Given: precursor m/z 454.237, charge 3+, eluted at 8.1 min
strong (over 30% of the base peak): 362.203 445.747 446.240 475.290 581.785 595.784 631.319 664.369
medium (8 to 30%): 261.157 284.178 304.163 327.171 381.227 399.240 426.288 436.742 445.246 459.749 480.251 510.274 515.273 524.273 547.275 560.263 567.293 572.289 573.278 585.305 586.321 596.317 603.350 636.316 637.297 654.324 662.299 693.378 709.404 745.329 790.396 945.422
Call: VVDEKKAEEDAK
Chance of being right: 99%
Modifications: none
Molecular formula: C57H97N15O23
Theoretical neutral mass: 1359.6882 Da
Matched intensity: 26%
Bonds covered: 7 of 11
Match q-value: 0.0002
Protein match: Signal recognition particle protein (ffh, A0AAE6G2Y4)
Peak labels: 459.749 -> y8^2, 515.273 -> y9-H2O^2, 524.273 -> y9^2, 572.289 -> b10^2, 573.278 -> y10-NH3^2, 581.785 -> y10^2, 631.319 -> y11^2, 662.299 -> y6, 790.396 -> y7

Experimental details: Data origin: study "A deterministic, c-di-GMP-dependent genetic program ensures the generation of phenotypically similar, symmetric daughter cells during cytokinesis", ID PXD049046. The sample was obtained from Myxococcus xanthus. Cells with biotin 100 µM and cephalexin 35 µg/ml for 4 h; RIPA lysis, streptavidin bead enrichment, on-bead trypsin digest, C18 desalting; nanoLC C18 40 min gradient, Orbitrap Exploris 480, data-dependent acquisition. Recorded for this sample: material: cells; treatment: biotin 100 µM and cephalexin 35 µg/ml; time: 4 h; medium: 1% CTT liquid medium; extract: streptavidin enrichment of biotinylated proteins, on-bead tryptic digest. Protein digestion was performed with trypsin. Tandem mass spectra were obtained on Orbitrap Exploris 480 by means of HCD fragmentation.